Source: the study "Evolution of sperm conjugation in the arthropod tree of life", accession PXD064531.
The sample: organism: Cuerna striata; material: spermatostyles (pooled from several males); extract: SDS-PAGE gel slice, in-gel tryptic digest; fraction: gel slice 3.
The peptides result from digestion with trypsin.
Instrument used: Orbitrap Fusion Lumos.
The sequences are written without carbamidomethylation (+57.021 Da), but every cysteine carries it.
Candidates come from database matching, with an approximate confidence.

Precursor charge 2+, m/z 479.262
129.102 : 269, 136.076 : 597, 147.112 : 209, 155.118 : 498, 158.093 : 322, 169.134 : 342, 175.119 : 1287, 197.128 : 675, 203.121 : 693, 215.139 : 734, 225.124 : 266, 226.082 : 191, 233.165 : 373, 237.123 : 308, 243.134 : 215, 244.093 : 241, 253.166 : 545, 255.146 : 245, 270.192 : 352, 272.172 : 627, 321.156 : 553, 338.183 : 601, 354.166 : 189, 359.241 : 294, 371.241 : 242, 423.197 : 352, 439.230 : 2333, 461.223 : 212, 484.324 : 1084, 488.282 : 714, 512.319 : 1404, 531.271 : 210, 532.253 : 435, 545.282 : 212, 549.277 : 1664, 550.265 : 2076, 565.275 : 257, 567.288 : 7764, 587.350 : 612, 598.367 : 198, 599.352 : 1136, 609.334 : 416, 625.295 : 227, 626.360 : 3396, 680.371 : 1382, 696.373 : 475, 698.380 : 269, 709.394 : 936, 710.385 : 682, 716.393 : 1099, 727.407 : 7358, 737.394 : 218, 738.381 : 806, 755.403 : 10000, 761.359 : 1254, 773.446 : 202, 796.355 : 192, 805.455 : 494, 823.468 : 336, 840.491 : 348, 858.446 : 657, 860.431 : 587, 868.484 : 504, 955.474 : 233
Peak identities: 175.119 [y1], 272.172 [y2], 371.241 [y3], 484.324 [y4], 599.352 [y5], 727.407 [y6], 858.446 [y7], 158.093 [y1-NH3], 255.146 [y2-NH3], 709.394 [y6-H2O], 710.385 [y6-NH3], 203.121 [a2]
Best hit: VMQDLVPR
Confidence: very strong
Next best: none found
Intensity explained: 24% | Observed mass: 956.509 Da